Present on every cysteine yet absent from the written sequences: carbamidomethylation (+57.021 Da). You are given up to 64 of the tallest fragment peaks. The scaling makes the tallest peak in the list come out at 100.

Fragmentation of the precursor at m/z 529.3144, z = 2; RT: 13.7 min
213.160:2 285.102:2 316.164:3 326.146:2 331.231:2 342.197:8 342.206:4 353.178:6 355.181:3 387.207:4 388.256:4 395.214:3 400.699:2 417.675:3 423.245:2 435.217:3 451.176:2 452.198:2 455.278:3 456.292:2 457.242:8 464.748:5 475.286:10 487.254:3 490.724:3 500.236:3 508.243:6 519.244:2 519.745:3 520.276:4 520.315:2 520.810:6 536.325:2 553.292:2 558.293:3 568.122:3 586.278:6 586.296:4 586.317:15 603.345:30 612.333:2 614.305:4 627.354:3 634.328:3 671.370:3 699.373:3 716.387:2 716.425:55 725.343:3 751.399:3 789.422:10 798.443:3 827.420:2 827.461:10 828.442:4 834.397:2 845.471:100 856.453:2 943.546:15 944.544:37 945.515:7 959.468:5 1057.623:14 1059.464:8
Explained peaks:
331.231	y3 +AIK
388.256	y4 +G
475.286	y5 +S
603.345	y6 +Q
716.425	y7 +L
845.471	y8 +E
423.245	y8^2
944.544	y9 +V
213.160	b2 +IV
342.206	b3 +E
455.278	b4 +L
798.443	b8
586.317	y6-NH3
827.461	y8-H2O
828.442	y8-NH3
520.315	prec-H2O^2
520.810	prec-NH3^2
1057.623	prec
Plausible peptides:
1) IVELQSGAIK | firm, 99%
Calculated mass: 1056.6179 Da
Mass error: -3.5 ppm
Backbone bonds with an ion: 8 of 9
From protein: Band 7 protein (Amuc_0578, B2UPD8)
Protein's organism: Akkermansia muciniphila
Order not fixed by the main ion series: I9-K10

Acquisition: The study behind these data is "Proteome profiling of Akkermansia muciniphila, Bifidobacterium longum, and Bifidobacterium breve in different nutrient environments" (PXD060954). This sample is of Akkermansia muciniphila ATCC BAA-835 origin. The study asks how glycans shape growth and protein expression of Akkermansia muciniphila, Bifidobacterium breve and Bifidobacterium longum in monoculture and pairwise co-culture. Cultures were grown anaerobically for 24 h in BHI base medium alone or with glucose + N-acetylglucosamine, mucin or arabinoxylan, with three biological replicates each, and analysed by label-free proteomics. Recorded for this sample: strain: ATCC BAA-835; treatment: monoculture; medium: BHI base medium; material: cell pellet; time: 24 h. Proteins were proteolysed with trypsin. The data come from timsTOF Pro.